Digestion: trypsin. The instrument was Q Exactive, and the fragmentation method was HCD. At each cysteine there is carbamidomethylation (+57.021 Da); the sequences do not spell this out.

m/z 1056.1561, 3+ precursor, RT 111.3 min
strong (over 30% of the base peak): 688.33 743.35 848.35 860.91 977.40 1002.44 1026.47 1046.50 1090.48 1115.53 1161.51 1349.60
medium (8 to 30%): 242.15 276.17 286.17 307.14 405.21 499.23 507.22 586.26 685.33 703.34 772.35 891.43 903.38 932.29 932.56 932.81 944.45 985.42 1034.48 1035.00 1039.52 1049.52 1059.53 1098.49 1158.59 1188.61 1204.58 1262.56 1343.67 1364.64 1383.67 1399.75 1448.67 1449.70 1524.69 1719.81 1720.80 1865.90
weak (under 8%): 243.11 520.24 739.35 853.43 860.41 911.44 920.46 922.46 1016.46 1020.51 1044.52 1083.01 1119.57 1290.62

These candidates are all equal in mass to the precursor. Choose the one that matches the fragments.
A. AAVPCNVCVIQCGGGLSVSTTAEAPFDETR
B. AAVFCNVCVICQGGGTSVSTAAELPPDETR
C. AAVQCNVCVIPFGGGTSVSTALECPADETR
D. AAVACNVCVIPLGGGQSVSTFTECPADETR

Select C (AAVQCNVCVIPFGGGTSVSTALECPADETR). The b and y ions that match come to 6 for A, 4 for B, 18 for C and 8 for D.

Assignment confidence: 0.99
Identified fragments: [(848.35, "y7"), (688.33, "y6"), (977.40, "y8"), (1090.48, "y9"), (1115.53, "b10"), (1349.60, "y12"), (1161.51, "y10"), (743.35, "b7"), (1026.47, "y20 2+"), (1002.44, "b9"), (1262.56, "y11"), (405.21, "y3"), (286.17, "int. TAL"), (276.17, "y2"), (985.42, "b9-NH3"), (903.38, "b8"), (1448.67, "y13"), (242.15, "b3"), (1098.49, "b10-NH3"), (1083.01, "y21 2+"), (520.24, "y4")]